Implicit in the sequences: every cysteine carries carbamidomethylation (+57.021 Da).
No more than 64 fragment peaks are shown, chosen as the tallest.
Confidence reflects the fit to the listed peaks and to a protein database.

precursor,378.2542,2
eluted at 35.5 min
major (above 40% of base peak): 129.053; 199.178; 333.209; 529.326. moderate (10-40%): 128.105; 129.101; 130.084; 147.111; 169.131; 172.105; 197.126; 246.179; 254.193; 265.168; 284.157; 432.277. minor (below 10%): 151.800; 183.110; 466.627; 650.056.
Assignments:
y1-H2O 129.101
y1-NH3 130.084
y1 147.111
PV-CO internal 169.131
PV internal 197.126
a2 199.178
y2 246.179
y5^2 265.168
PVS internal 284.157
y3 333.209
y4 432.277
y5 529.326
Proposed peptides:
- LIPVSVK (confidence 0.98)
Modified residues: none; Molecular formula: C36H66N8O9; Monoisotopic mass: 754.4953 Da; Error: -1.9 ppm; Share of listed intensity explained: 76%

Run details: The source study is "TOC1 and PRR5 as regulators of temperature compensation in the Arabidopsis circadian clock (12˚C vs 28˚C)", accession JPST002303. Sample: Arabidopsis thaliana. The digest was prepared with trypsin. Tandem mass spectra were obtained on Orbitrap Exploris 480 by means of HCD fragmentation.